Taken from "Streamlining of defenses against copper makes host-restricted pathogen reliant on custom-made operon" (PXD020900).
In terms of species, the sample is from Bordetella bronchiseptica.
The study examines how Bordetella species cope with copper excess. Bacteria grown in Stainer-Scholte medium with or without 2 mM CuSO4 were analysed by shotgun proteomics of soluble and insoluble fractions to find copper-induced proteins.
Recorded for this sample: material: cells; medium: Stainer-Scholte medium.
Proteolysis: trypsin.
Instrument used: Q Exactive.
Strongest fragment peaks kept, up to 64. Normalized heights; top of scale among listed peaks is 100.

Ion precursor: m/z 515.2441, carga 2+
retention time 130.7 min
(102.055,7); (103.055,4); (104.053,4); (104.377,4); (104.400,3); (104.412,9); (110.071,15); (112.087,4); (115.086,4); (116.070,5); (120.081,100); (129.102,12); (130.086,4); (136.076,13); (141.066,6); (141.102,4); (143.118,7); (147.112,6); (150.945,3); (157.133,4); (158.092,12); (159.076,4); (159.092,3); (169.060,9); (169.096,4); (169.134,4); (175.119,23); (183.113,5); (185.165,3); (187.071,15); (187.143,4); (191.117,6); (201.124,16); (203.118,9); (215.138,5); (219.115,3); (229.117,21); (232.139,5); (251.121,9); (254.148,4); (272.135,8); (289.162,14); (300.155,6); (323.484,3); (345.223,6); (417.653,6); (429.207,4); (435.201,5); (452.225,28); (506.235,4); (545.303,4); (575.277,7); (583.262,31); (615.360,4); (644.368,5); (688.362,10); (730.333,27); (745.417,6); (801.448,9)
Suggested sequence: EGIFMYGGR [very high]
Mods: none | Chemical formula: C46H68N12O13S | Calculated mass: 1028.4750 Da | Error: -1.3 ppm | Explained intensity: 56% | Cleavages seen: 7 of 8 | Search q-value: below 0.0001 | From protein: sn-glycerol-3-phosphate-binding periplasmic protein UgpB (L490_2727, A0ABR4RK66) | Taxon: Bordetella bronchiseptica
Fragment matches: 175.119 (y1) | 232.139 (y2) | 289.162 (y3) | 452.225 (y4) | 583.262 (y5) | 730.333 (y6) | 187.071 (b2) | 300.155 (b3) | 158.092 (y1-NH3) | 272.135 (y3-NH3) | 435.201 (y4-NH3) | 169.060 (b2-H2O) | 102.055 (a1) | 159.076 (a2) | 506.235 (prec-H2O^2) | 104.053 (Imm-M) | 112.087 (Imm-R-NH3) | 120.081 (Imm-F) | 136.076 (Imm-Y)